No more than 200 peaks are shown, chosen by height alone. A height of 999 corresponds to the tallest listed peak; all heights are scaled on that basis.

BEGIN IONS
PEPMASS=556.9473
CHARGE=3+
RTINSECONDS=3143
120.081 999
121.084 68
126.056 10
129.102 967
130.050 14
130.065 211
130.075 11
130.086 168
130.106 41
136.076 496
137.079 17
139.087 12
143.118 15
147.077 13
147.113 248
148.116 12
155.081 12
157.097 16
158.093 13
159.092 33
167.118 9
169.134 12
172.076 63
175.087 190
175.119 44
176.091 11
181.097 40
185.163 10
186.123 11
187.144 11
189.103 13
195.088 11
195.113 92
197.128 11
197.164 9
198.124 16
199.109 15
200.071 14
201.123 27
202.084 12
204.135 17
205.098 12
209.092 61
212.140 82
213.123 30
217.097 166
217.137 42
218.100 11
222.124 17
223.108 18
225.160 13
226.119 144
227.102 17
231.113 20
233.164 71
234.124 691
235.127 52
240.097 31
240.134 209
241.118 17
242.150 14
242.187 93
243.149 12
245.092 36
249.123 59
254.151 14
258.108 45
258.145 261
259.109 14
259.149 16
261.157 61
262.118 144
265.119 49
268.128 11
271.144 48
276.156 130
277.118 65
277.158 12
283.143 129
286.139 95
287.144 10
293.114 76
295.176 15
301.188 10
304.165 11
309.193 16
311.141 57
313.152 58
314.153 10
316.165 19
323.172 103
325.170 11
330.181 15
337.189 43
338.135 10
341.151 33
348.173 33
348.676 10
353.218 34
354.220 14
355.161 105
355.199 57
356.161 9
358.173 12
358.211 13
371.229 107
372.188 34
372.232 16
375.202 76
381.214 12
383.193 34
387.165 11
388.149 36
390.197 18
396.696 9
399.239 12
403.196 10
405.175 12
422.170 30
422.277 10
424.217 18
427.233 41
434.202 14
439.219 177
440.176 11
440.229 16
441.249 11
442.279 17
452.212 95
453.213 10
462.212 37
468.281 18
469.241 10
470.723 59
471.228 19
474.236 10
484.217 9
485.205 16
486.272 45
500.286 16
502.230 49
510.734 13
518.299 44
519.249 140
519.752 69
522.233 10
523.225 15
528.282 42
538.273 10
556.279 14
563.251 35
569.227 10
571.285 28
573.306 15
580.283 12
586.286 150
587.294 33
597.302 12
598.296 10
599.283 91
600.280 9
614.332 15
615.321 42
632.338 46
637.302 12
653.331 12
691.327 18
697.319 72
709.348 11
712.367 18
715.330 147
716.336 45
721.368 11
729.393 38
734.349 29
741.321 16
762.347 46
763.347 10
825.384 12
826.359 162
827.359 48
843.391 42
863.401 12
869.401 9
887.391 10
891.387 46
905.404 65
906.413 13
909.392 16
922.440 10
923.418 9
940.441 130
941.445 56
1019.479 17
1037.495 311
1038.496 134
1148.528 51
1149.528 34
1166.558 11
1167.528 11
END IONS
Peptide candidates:
1. NFIKEPPQEFYEK - 0.99
Mods: none | Bonds covered: 10 of 12 | From protein: Malate dehydrogenase (TDE_2446, Q73JN6) | Location: 465-477 | Taxon: Treponema denticola | Order not fixed by the main ion series: N1-F2, K4-E5
Fragment assignments:
147.113 y1
276.156 y2
439.219 y3
586.286 y4
715.330 y5
358.173 y5++
843.391 y6
940.441 y7
470.723 y7++
1037.495 y8
519.249 y8++
262.118 b2
375.202 b3
632.338 b5
729.393 b6
129.102 y1-H2O
130.086 y1-NH3
258.145 y2-H2O
697.319 y5-H2O
825.384 y6-H2O
826.359 y6-NH3
923.418 y7-NH3
462.212 y7-NH3++
1019.479 y8-H2O
510.734 y8-NH3++
1148.528 y9-H2O
245.092 b2-NH3
486.272 b4-NH3
243.149 b4-H2O++
614.332 b5-H2O
712.367 b6-NH3
469.241 b8-NH3++
234.124 a2
167.118 int. PP-CO
195.113 int. PP
198.124 int. PQ-CO
199.109 int. EP-CO
209.092 int. EP-H2O
226.119 int. PQ
227.102 int. EP
240.097 int. QE-H2O
242.187 int. IK
249.123 int. EF-CO
258.108 int. QE
259.109 int. EF-H2O
265.119 int. YE-CO
277.118 int. EF
283.143 int. FY-CO
293.114 int. YE
311.141 int. FY
323.172 int. PPQ
337.189 int. KEP-H2O
353.218 int. IKE-H2O
355.161 int. PQE
355.199 int. KEP
371.229 int. IKE
387.165 int. QEF-H2O
405.175 int. QEF
452.212 int. EPPQ
468.281 int. IKEP
502.230 int. PQEF
518.299 int. FIKE
569.227 int. EFYE
599.283 int. PPQEF
762.347 int. PPQEFY
120.081 immonium F
136.076 immonium Y
121.084 immonium F isotope
137.079 immonium Y isotope
148.116 y1 isotope
235.127 a2 isotope
259.149 y2-H2O isotope
277.158 y2 isotope
354.220 int. IKE-H2O isotope
356.161 int. PQE isotope
372.232 int. IKE isotope
453.213 int. EPPQ isotope
471.228 y7++ isotope
519.752 y8++ isotope
587.294 y4 isotope
716.336 y5 isotope
763.347 int. PPQEFY isotope
827.359 y6-NH3 isotope
941.445 y7 isotope
1038.496 y8 isotope
1149.528 y9-H2O isotope

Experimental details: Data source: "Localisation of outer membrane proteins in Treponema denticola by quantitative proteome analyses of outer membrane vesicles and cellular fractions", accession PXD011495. Organism: Treponema denticola ATCC 35405. Conditions of this sample: strain: ATCC 35405. The peptides come from proteins digested with trypsin. The peptides were measured on Q Exactive.